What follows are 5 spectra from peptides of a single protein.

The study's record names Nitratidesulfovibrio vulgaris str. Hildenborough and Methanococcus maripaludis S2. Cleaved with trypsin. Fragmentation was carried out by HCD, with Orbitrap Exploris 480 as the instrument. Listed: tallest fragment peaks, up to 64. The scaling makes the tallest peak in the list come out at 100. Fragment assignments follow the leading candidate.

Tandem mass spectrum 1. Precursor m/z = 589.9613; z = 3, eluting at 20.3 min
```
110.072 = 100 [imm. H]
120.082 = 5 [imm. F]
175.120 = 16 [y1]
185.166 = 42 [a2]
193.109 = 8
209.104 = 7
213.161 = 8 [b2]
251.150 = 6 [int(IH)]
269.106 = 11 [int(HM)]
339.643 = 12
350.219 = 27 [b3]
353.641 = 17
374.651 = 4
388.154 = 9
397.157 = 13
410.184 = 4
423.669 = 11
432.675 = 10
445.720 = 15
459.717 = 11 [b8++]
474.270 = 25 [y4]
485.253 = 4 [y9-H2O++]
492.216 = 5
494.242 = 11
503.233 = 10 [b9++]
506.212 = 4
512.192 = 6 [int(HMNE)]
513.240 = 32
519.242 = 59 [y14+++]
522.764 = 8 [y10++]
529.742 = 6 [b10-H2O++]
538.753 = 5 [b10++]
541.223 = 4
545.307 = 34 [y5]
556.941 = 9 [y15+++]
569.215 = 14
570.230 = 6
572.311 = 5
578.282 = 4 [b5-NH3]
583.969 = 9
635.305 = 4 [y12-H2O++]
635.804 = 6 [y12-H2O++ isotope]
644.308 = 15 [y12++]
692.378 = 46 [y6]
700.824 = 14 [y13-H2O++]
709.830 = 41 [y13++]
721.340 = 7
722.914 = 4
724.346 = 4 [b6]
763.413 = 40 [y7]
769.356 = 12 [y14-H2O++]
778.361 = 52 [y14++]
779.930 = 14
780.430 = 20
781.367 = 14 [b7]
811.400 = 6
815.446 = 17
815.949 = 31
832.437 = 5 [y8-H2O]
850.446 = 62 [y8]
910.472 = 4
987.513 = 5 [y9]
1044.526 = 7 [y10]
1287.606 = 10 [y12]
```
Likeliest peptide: VIHMNEGHSAFAGLER - very high, 99%

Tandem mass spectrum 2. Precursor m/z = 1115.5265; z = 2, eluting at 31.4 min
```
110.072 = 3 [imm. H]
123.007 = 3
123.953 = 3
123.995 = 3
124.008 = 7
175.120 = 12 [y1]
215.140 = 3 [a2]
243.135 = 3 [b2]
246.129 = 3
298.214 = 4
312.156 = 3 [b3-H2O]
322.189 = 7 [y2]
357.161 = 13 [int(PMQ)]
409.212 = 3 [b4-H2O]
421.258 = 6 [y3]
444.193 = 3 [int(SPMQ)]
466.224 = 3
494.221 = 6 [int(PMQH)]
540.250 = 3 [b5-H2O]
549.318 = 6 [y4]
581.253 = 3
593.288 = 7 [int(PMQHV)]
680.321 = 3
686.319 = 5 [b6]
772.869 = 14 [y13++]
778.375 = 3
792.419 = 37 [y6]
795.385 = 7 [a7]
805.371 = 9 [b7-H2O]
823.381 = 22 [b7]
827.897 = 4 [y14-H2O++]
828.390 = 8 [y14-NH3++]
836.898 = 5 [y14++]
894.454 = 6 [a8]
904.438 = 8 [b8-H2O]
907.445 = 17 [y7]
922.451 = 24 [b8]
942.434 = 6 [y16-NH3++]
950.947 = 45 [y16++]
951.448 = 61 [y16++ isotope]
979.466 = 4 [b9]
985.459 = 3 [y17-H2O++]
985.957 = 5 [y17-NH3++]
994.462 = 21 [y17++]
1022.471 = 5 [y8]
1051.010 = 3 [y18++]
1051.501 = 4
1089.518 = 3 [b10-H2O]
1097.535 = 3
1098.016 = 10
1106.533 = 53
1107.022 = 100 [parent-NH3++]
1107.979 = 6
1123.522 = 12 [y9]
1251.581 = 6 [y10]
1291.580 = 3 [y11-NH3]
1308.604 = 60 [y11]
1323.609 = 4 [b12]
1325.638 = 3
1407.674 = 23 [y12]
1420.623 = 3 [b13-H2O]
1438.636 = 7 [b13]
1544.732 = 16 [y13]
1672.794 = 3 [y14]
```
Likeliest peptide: ELSPMQHVGQTDDGWQVFR - very high, 99%

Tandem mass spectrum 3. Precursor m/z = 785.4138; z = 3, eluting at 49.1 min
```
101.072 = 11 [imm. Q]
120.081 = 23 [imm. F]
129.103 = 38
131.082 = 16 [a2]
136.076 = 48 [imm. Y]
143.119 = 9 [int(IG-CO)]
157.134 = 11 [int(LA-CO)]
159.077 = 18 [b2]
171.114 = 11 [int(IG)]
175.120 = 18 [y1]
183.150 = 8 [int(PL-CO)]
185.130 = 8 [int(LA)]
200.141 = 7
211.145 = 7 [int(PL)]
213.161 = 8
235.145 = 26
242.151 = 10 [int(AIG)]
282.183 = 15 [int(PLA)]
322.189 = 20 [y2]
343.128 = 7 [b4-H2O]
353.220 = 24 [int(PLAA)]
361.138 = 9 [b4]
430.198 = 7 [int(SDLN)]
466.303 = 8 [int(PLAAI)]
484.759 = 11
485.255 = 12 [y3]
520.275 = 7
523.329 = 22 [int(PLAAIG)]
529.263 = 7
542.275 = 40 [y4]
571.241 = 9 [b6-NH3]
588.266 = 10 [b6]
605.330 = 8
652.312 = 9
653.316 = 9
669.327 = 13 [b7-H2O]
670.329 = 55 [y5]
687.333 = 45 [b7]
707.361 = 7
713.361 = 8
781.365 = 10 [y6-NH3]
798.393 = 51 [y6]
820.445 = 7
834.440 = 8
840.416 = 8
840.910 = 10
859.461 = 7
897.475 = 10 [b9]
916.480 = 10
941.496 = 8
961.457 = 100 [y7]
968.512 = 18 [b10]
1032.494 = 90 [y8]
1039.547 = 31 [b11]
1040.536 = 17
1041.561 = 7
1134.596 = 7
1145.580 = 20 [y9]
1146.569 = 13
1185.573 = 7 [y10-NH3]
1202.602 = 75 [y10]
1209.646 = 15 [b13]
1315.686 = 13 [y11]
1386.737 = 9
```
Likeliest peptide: SASDLNVPLAAIGIAYQQGYFR - very high, 99%

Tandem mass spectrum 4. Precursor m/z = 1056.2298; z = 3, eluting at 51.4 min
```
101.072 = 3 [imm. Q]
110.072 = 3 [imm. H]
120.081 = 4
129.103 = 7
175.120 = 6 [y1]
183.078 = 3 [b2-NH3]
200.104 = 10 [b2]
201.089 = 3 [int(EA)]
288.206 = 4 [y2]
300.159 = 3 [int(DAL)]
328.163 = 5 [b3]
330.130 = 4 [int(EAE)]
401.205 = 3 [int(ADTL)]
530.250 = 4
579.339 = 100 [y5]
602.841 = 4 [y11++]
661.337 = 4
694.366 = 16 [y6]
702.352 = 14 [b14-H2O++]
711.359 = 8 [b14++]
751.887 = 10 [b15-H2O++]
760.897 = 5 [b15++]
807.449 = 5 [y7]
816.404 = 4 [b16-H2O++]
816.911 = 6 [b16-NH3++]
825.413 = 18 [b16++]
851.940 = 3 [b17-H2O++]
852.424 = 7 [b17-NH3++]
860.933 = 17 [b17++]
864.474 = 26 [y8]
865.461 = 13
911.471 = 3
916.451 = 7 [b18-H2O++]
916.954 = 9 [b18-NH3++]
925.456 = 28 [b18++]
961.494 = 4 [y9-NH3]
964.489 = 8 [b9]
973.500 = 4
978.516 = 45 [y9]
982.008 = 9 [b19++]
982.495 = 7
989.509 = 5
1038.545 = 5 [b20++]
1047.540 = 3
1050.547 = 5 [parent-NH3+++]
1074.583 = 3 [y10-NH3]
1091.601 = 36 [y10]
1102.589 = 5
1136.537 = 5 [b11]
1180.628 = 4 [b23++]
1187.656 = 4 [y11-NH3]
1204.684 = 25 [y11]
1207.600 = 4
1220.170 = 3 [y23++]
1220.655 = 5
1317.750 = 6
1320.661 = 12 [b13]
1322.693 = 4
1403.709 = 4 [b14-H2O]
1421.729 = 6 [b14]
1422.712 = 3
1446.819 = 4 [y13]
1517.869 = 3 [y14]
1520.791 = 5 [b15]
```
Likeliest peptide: AQQADTLHVGDALTVEAEILLNGIDPGHIR - very high, 99%

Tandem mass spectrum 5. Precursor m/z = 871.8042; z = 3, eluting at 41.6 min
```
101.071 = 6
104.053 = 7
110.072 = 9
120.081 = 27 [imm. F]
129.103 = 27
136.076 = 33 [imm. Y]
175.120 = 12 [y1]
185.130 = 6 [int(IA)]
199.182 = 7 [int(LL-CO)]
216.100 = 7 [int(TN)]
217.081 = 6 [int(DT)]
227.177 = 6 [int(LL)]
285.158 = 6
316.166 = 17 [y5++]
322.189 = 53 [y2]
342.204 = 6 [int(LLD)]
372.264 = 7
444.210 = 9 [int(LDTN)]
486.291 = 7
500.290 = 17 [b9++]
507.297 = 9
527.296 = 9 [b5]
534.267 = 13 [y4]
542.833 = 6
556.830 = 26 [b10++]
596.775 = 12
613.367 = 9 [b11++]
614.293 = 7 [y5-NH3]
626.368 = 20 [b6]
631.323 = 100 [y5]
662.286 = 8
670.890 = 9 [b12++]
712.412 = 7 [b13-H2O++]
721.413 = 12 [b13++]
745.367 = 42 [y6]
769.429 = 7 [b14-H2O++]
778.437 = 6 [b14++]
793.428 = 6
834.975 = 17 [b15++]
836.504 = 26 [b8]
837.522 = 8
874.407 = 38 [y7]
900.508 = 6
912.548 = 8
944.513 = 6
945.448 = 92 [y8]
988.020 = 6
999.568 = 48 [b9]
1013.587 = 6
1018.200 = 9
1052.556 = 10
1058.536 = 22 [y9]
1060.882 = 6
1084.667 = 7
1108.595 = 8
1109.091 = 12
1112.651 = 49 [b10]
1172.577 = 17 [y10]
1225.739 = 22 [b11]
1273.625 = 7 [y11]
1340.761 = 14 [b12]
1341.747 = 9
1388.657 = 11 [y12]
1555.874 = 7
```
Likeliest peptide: VDVGRVPLYLLDTNIAENPPDFR - very high, 99%

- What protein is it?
  glycogen phosphorylase (DVU_2349, Q729K1, Nitratidesulfovibrio vulgaris).

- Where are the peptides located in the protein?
  SASDLNVPLAAIGIAYQQGYFR (138-159), VDVGRVPLYLLDTNIAENPPDFR (211-233), VIHMNEGHSAFAGLER (271-286), AQQADTLHVGDALTVEAEILLNGIDPGHIR (752-781), ELSPMQHVGQTDDGWQVFR (799-817).

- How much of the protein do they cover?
  Sequence coverage is 13% (110 of 855 residues).